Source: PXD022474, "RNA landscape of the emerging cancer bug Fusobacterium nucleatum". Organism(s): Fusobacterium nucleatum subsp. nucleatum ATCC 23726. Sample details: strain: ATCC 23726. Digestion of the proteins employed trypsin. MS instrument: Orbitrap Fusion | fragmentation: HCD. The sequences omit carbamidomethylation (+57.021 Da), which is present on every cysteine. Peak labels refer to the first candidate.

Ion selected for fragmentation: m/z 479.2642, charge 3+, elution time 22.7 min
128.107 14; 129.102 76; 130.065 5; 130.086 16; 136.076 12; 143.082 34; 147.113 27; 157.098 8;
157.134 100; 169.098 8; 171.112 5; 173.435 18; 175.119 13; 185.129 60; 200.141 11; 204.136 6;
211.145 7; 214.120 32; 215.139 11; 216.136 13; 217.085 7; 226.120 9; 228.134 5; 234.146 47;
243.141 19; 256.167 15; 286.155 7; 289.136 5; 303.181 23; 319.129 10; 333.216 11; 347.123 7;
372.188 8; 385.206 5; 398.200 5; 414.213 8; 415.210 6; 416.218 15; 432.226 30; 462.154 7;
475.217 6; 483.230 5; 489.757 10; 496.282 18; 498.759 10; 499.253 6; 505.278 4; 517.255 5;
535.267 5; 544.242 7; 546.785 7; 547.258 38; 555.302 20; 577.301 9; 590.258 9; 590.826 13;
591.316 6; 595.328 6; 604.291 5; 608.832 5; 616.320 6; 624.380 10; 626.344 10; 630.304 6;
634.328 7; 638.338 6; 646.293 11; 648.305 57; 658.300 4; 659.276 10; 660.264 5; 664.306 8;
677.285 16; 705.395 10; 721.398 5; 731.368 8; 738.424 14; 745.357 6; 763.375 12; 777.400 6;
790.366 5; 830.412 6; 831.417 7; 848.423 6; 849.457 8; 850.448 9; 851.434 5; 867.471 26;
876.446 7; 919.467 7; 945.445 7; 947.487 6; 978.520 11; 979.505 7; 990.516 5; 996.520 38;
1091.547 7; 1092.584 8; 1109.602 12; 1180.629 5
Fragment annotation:
157.134 → a2
129.102 → y1-H2O
185.129 → b2
234.146 → y2
996.520 → y8
214.120 → int AAA
147.113 → y1
867.471 → y7
555.302 → y9++
496.282 → y4
130.086 → y1-NH3
256.167 → b3
738.424 → y6
216.136 → y2-H2O
590.826 → y10++
1109.602 → y9
136.076 → Imm-Y
333.216 → y3
489.757 → y8-H2O++
498.759 → y8++
626.344 → y11++
624.380 → y5
850.448 → y7-NH3
849.457 → y7-H2O
1092.584 → y9-NH3
546.785 → y9-NH3++
1180.629 → y10
721.398 → y6-NH3
Possible sequences: {"LAAALEENKYVSK": "99%"}
Molecular formula: C64H106N16O21
Calculated mass: 1434.7718 Da
Error: -0.7 ppm
Matched intensity: 48%
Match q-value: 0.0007
Taxon: Fusobacterium nucleatum